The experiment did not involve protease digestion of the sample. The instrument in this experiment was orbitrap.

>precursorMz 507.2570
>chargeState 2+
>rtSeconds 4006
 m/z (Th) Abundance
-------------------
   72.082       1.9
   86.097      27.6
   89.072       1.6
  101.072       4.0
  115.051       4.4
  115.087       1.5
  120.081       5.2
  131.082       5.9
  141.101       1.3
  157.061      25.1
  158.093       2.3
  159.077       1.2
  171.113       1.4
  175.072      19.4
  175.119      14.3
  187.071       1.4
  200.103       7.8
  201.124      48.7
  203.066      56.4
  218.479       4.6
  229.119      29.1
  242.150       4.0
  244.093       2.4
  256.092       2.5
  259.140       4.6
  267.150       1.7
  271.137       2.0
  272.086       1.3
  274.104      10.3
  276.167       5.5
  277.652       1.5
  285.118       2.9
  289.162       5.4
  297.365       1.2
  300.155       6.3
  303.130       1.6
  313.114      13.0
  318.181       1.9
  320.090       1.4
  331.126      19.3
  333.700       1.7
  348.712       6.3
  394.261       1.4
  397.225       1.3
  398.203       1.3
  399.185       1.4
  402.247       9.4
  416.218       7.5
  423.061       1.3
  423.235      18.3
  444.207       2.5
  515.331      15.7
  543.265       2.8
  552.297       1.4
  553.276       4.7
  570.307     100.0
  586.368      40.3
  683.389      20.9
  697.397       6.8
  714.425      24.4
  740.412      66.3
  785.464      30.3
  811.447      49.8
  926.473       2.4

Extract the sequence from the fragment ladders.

The precursor appears at m/z 507.2570 with charge 2+; its neutral mass is 1012.499 Da.

The y ladder begins at 19.018 (water plus a proton) and is read from the C-terminus:
y1 175.119: +156.101 = R
y2 276.167: +101.048 = T
y3 423.235: +147.068 = F
y4 570.307: +147.072 = F
y5 683.389: +113.082 = L/I
y6 740.412: +57.023 = G
y7 811.447: +71.035 = A
y8 926.473: +115.026 = D
Step from the last y ion to MH+: 87.03 = S

b-ion ladder, read starting at the N-terminus, from a single proton (1.007):
b2 203.066: +202.059 = a gap, perhaps A + M, or C + V, or D + S
b3 274.104: +71.038 = A
b4 331.126: +57.022 = G
b5 444.207: +113.081 = L/I

Match = SDAGIFFTR, mass (calc.) = 1012.498 Da. Caveat: nothing in these steps tells L from I.

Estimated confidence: 99%
Fragment annotation: imm L/I 86.097 | imm F 120.081 | y(1)-NH3 158.093 | int(DA-CO) 159.077 | int(GI) 171.113 | a(2) 175.072 | y(1) 175.119 | int(DA) 187.071 | b(2) 203.066 | int(AGI) 242.150 | int(DAG) 244.093 | b(3)-H2O 256.092 | y(2)-NH3 259.140 | b(3) 274.104 | y(2) 276.167 | a(4) 303.130 | b(4)-H2O 313.114 | int(GIF) 318.181 | b(4) 331.126 | y(7)-H2O++ 397.225 | a(5) 416.218 | y(3) 423.235 | b(5) 444.207 | y(4)-H2O 552.297 | y(4)-NH3 553.276 | y(4) 570.307 | y(5) 683.389 | y(6) 740.412 | y(7) 811.447 | y(8) 926.473
Another precursor seems to contribute: DLAQALINR (2+, m/z 507.29): b(2) 229.119 | y(2) 289.162 | b(3) 300.155 | y(3) 402.247 | y(4) 515.331 | y(5) 586.368 | y(6) 714.425 | y(7) 785.464